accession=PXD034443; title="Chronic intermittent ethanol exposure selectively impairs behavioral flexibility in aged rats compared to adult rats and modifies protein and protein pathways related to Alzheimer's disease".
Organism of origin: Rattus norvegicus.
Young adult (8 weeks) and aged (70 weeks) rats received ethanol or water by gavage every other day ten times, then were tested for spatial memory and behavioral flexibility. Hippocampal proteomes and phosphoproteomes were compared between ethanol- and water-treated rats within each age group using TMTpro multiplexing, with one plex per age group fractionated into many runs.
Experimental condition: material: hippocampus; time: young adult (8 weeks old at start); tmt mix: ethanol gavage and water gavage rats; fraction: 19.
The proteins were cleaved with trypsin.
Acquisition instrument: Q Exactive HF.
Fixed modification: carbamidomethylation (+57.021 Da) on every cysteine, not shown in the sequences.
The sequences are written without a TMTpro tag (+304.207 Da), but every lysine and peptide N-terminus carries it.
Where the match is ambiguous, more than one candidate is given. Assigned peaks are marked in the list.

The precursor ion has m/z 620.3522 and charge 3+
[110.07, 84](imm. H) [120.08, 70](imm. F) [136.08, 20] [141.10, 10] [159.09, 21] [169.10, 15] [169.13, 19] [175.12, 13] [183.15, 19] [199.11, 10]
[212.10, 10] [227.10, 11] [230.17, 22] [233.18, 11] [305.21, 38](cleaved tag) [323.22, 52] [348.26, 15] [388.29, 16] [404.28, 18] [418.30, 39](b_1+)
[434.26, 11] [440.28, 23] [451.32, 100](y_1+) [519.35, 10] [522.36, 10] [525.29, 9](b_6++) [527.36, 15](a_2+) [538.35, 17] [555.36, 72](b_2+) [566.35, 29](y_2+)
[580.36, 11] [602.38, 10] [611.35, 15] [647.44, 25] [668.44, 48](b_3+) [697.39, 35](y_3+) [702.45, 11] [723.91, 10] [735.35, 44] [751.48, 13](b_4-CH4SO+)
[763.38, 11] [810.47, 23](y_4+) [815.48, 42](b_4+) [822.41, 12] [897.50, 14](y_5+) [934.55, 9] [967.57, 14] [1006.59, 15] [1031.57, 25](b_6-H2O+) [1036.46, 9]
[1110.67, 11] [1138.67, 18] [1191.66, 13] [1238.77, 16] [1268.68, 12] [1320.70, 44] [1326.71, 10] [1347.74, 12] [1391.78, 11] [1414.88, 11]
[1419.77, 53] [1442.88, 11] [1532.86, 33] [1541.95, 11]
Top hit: LHLM[Oxidation]FSLMDK
P(correct): 0.99
Mods: oxidation on M4
Molecular formula: C72[13C]14H141N15[15N]4O21S2
Precursor mass error: +0.3 ppm
Intensity explained: 45%
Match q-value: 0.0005
Protein match: Cullin-5 (Cul5, Q9JJ31)
Organism: Rattus norvegicus
Neutral mass: 1858.035 Da
Residues whose order the peaks leave open: none